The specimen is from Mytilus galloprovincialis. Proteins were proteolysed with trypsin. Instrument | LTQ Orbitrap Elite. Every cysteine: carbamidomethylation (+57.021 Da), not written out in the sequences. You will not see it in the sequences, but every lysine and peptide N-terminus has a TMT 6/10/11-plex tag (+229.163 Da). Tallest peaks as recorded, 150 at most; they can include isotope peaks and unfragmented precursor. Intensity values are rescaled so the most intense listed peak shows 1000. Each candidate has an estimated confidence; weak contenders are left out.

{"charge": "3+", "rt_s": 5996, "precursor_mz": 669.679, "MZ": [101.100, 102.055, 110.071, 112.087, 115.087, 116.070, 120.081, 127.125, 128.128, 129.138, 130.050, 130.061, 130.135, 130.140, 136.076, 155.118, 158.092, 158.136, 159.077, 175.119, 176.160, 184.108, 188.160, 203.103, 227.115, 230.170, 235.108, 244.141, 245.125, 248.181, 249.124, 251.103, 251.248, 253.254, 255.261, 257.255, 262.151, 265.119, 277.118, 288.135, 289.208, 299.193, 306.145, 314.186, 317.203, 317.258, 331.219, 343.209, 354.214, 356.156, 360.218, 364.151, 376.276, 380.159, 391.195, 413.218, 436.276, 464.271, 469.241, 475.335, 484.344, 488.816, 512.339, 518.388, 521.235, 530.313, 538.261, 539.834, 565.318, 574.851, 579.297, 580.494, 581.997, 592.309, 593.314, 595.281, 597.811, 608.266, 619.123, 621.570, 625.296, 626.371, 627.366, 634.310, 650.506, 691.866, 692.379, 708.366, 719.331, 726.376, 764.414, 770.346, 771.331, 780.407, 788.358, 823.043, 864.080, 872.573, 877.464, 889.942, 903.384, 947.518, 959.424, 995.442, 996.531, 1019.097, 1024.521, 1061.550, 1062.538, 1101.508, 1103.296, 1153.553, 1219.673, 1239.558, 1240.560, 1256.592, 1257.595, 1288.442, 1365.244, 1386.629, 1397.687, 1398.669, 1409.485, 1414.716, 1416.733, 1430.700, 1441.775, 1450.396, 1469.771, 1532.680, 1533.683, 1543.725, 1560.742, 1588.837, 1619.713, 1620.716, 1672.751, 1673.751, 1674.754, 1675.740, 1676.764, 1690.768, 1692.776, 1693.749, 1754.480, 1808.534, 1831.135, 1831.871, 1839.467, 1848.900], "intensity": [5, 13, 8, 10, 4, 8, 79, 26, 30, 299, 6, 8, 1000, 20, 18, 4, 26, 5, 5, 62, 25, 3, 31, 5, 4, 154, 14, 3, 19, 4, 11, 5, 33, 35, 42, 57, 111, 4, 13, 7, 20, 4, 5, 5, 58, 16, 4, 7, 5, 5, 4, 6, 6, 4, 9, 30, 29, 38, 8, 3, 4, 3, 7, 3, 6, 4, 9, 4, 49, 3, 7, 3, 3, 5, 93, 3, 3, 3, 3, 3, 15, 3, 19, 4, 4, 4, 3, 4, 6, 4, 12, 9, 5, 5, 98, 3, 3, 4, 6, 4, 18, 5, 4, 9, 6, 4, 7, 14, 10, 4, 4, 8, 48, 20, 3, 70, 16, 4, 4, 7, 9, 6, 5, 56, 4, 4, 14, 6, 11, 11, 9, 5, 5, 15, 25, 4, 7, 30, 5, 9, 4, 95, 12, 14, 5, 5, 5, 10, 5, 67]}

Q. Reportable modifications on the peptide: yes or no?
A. Negative.

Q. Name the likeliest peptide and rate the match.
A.
#1 SFEPGKDYSFESR [near certain, 99%]

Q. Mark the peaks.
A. {"102.055": "imm E", "112.087": "imm R-17", "120.081": "imm F", "127.125": "tag reporter", "128.128": "tag reporter", "129.138": "tag reporter", "130.135": "tag reporter", "130.140": "tag reporter", "136.076": "imm Y", "158.092": "y1-17", "175.119": "y1", "230.170": "whole tag", "235.108": "int(SF)", "244.141": "y2-18", "245.125": "y2-17", "249.124": "int(FE-28)", "251.103": "int(YS)", "262.151": "y2", "277.118": "int(FE)", "289.208": "a1", "317.203": "b1", "364.151": "int(SFE)", "391.195": "y3", "436.276": "a2", "464.271": "b2", "512.339": "int(PGK)", "521.235": "y4-17", "530.313": "int(GKD)", "538.261": "y4", "565.318": "a3", "593.314": "b3", "608.266": "y5-17", "625.296": "y5", "627.366": "int(PGKD)", "691.866": "b8(2+)", "726.376": "b9-18(2+)", "770.346": "y6-18", "771.331": "y6-17", "788.358": "y6", "877.464": "int(PGKDYS)", "903.384": "y7", "1219.673": "b7", "1397.687": "y10-17", "1414.716": "y10", "1441.775": "a9", "1469.771": "b9"}

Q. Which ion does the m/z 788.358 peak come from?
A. Assignment for m/z 788.358: y6, i.e. the last 6 residues (YSFESR), charge 1+.